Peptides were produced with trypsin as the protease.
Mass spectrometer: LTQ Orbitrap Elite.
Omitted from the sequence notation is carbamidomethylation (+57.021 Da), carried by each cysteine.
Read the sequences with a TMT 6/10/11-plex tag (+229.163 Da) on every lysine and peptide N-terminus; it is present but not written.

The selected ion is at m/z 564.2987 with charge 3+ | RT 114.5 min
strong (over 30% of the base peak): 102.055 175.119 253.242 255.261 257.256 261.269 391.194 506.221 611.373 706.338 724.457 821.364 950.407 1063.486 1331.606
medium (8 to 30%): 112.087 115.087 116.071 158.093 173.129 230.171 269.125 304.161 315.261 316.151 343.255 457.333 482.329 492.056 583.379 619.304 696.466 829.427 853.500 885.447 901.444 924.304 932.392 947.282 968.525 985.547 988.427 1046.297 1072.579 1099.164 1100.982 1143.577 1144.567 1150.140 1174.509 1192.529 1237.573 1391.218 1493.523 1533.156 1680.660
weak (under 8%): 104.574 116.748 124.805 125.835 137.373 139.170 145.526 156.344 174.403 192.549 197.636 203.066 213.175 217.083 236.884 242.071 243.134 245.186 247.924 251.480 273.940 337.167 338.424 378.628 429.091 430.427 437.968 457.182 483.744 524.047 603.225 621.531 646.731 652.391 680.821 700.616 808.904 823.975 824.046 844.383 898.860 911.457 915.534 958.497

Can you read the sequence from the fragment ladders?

From precursor m/z 564.2987 and charge 3+, the neutral mass comes to 1689.874 Da.

Take water plus a proton (19.018) as the start and read the y series from the C-terminus:
y1 175.119: +156.101 = R
y2 304.161: +129.042 = E
y3 391.194: +87.033 = S
y4 506.221: +115.027 = D
y5 619.304: +113.083 = L/I
y6 706.338: +87.034 = S
y7 821.364: +115.026 = D
y8 950.407: +129.043 = E
y9 1063.486: +113.079 = L/I
y10 1192.529: +129.043 = E
Step from the last y ion to MH+: 498.35 = perhaps L/I + R, after taking off the terminal +229.16 (order unknown)

b series, N-terminal residue first, counted from a proton (1.007):
b1 343.255: +342.248 = L/I with the terminal +229.16
b ion 985.547: +642.292 = a gap that this step does not resolve
b ion 1072.579: +87.032 = S

Across the two ladders, b 343.255 to the complement of y 1192.529: 156.10 = R

Answer: the peptide is IRELEDSLDSER, with calculated mass 1689.874 Da. Note that the steps do not separate L from I.

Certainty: almost certain
Explained peaks: {"y6": 706.338, "b3-NH3": 611.373, "y1": 175.119, "y3": 391.194, "y7": 821.364, "y4": 506.221, "y9": 1063.486, "imm E": 102.055, "y11-NH3": 1331.606, "b4-NH3": 724.457, "y8": 950.407, "b2-NH3": 482.329, "y8-H2O": 932.392, "b7": 1072.579, "y5": 619.304, "b6": 985.547, "a1": 315.261, "b6-NH3": 968.525, "y10": 1192.529, "cleaved tag": 230.171, "imm R-NH3": 112.087, "y1-NH3": 158.093, "b5-NH3": 853.500, "y2": 304.161, "b1": 343.255, "int. DSL": 316.151, "int. DS": 203.066, "int. EL": 243.134, "int. SE": 217.083}